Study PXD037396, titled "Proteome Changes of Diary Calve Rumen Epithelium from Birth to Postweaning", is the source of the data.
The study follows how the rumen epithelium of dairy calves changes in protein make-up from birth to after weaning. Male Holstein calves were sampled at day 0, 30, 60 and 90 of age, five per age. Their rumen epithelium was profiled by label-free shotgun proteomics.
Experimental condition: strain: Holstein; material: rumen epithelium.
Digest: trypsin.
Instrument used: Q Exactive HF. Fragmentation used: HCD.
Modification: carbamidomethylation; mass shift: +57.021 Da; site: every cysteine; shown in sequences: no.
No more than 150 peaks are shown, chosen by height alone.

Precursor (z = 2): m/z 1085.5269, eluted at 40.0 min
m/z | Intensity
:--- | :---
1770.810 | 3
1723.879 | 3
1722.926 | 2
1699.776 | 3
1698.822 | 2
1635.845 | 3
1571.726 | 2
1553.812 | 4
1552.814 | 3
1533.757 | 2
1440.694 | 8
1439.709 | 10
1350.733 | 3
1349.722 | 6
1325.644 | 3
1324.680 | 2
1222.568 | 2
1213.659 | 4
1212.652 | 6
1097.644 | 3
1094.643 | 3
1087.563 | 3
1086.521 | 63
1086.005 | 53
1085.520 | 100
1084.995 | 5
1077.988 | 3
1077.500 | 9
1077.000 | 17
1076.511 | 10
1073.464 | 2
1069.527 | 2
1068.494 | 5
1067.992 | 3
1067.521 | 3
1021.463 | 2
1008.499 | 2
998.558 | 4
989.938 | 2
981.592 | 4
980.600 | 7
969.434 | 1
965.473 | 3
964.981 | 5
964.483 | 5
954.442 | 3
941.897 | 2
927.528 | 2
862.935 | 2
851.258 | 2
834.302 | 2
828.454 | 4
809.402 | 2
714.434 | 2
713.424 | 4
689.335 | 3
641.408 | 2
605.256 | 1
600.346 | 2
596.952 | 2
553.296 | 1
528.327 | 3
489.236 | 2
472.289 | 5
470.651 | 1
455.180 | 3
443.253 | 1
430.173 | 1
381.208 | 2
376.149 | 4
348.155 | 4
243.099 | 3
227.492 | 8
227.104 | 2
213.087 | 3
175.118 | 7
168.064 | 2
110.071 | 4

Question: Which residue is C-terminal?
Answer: Residue: arginine (R).

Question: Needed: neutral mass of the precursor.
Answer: From (m/z − 1.00728) × 2 we get 2169.039 Da.

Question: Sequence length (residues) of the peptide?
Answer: The peptide is 20 residues long.

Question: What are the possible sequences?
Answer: SCSLSSAQHDVAVDLQPLSR - 0.99

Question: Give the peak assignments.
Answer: 110.071 [imm(H)], 175.118 [y1], 430.173 [b4-H2O], 472.289 [y4], 600.346 [y5], 713.424 [y6], 828.454 [y7], 927.528 [y8], 998.558 [y9], 1076.511 [precursor-H2O 2+], 1077.000 [precursor-NH3 2+], 1077.500 [precursor-NH3 2+ M+1], 1097.644 [y10], 1212.652 [y11], 1213.659 [y11 M+1], 1349.722 [y12], 1350.733 [y12 M+1], 1635.845 [y15]